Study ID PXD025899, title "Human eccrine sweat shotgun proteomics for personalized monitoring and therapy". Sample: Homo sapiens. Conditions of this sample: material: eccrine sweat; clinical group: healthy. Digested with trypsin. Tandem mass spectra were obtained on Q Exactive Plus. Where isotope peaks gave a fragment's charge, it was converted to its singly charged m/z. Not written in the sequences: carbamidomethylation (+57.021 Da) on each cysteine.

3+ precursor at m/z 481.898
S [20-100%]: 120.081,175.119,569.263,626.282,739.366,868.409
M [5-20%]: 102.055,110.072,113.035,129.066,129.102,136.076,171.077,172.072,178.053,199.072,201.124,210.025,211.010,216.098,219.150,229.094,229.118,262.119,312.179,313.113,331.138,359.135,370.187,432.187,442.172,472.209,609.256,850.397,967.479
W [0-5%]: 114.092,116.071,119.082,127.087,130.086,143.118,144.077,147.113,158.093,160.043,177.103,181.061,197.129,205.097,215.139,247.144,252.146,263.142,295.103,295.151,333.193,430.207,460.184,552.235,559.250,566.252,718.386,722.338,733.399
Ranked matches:
  TNGGFVELGPCHR - confident
Modifications: only the fixed ones; Chemical formula: C61H94N20O19S; Calculated monoisotopic mass: 1442.6725 Da; Share of listed intensity explained: 76%; Bond coverage: 9 of 12; Neutral mass: 1442.672 Da; Residues the ladder does not order: T1-N2, G3-F5
Marked peaks:
ion	m/z
y1+	175.119
y2+	312.179
y3+	472.209
y4+	569.263
y5+	626.282
y6+	739.366
y6++	370.187
y7+	868.409
y8+	967.479
b2+	216.098
y1-NH3+	158.093
y2-NH3+	295.151
y4-NH3+	552.235
y5-NH3+	609.256
y6-NH3+	722.338
y7-H2O+	850.397
b2-NH3+	199.072
b4-NH3+	313.113
b5-NH3+	460.184
b6-NH3+	559.250
NG-CO internal	144.077
NG internal	172.072
GF-CO internal	177.103
VE-CO internal	201.124
GF internal	205.097
FV-CO internal	219.150
NGG internal	229.094
VE internal	229.118
FV internal	247.144
GGF internal	262.119
imm. E	102.055
imm. H	110.072
imm. F	120.081